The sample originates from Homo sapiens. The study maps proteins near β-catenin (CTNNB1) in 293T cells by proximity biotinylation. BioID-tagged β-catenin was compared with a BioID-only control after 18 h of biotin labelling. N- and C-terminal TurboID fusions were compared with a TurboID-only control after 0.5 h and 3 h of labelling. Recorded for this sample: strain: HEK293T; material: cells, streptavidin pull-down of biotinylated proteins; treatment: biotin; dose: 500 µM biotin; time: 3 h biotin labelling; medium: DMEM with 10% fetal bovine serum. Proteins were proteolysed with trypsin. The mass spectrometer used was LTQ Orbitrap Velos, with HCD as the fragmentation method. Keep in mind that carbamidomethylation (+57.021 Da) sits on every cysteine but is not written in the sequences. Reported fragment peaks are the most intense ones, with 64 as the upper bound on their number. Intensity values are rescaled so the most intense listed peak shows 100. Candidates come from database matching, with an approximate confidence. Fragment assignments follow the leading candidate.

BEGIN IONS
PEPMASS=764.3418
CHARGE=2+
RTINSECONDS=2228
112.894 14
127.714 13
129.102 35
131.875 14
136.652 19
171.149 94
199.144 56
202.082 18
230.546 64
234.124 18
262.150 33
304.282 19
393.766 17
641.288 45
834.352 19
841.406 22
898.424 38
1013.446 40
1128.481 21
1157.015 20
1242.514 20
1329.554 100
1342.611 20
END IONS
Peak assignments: 262.150 y2; 641.288 y5; 841.406 y7; 898.424 y8; 1013.446 y9; 1128.481 y10; 1242.514 y11; 1329.554 y12; 199.144 b2; 171.149 a2; 202.082 SN internal
Proposed sequence: VVSNDDGSISYESR - highly likely
Formula: C62H98N18O27
Monoisotopic mass: 1526.6849 Da
Precursor mass error: -10.4 ppm
Backbone bonds with an ion: 8 of 13
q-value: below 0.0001
Protein: Protein strawberry notch homolog 1 (SBNO1, A3KN83)
Protein's organism: Homo sapiens
Residues the ladder does not order: S8-I9, S10-E12, S13-R14